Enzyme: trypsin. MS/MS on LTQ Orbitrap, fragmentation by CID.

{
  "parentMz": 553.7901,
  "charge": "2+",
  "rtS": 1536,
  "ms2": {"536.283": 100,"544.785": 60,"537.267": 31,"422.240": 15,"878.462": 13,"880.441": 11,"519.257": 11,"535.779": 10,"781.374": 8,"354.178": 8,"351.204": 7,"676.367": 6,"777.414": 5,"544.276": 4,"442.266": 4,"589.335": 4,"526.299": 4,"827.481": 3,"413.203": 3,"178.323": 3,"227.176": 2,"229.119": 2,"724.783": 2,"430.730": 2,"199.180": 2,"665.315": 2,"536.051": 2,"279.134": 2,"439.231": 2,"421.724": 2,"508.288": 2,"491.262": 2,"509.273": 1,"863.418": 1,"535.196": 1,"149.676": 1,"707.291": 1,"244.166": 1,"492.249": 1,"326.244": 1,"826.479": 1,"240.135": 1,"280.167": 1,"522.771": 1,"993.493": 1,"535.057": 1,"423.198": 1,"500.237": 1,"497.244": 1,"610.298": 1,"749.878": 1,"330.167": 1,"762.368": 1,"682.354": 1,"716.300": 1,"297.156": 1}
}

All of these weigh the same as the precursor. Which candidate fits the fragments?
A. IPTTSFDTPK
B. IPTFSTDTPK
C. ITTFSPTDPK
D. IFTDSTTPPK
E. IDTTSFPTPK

Candidate E, IDTTSFPTPK. b and y ions matched to peaks: 5 for A, 5 for B, 4 for C, 6 for D and 13 for E.

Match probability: 99%
What each peak is:
m/z 244.166: y2
m/z 442.266: y4
m/z 589.335: y5
m/z 676.367: y6
m/z 777.414: y7
m/z 878.462: y8
m/z 993.493: y9
m/z 497.244: y9^2+
m/z 229.119: b2
m/z 330.167: b3
m/z 665.315: b6
m/z 762.368: b7
m/z 863.418: b8
m/z 430.730: y8-H2O^2+
m/z 413.203: b4-H2O
m/z 500.237: b5-H2O
m/z 544.785: parent-H2O^2+